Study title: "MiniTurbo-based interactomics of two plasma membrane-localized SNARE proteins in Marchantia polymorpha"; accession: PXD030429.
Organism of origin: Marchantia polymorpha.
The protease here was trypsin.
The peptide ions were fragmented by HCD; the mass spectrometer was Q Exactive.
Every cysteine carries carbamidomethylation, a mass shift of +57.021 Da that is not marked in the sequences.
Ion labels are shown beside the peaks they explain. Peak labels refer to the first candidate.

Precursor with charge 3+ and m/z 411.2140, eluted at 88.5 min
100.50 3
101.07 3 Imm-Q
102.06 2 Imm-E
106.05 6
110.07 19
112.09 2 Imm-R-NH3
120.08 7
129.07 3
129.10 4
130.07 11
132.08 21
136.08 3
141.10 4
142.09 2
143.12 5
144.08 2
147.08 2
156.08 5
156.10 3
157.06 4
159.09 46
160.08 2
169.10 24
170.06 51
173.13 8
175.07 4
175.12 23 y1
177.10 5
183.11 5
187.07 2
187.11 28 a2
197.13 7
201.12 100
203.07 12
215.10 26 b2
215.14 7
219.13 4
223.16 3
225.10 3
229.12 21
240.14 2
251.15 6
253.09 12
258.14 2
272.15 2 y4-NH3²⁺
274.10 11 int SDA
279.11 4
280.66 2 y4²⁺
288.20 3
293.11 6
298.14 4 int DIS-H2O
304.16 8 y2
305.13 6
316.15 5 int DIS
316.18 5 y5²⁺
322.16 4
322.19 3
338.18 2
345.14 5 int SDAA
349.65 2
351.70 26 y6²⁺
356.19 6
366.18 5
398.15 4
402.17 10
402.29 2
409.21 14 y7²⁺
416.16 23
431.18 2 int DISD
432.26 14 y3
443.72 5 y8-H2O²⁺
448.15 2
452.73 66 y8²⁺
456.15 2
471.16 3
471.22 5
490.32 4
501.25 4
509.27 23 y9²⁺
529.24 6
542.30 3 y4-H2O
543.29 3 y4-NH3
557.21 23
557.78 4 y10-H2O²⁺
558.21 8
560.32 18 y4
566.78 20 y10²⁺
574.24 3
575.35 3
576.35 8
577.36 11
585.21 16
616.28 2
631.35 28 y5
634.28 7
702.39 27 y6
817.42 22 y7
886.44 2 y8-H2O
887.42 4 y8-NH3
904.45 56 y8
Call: VDISDAAQKER
Probability correct: 0.99
Stretches of unproven order: none